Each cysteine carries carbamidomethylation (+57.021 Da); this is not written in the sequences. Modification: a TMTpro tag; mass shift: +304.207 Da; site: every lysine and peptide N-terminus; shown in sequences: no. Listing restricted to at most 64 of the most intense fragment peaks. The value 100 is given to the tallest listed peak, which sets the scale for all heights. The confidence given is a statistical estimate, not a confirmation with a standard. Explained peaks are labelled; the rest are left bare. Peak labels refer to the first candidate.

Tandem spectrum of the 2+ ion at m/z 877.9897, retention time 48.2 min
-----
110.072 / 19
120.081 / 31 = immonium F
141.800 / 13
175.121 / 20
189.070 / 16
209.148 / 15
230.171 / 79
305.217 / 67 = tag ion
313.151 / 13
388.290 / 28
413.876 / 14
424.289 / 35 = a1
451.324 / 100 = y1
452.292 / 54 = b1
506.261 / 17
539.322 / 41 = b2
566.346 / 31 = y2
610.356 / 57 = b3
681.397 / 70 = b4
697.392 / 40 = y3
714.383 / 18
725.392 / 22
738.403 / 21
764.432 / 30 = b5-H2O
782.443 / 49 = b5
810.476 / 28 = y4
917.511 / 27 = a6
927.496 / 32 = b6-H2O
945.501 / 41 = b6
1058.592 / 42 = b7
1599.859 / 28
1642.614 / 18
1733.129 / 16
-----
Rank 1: FSAATYLMDK
How sure: 0.99
Chemical formula: C68[13C]14H129N13[15N]4O22S | Precursor error: +4.5 ppm | Explained intensity: 69% | Source protein: Rab3 GTPase-activating protein non-catalytic subunit (Rab3gap2, Q8BMG7) | Species: Mus musculus | Observed mass: 1753.965 Da | Order not fixed by the main ion series: none

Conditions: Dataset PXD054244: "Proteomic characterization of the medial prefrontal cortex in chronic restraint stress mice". Organism of origin: Mus musculus. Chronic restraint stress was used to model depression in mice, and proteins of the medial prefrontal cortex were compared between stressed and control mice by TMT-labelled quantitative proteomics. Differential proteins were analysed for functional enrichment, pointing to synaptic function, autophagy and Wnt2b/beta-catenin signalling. Experimental condition: material: medial prefrontal cortex. Protein cleavage by trypsin. MS used: Orbitrap Fusion Lumos.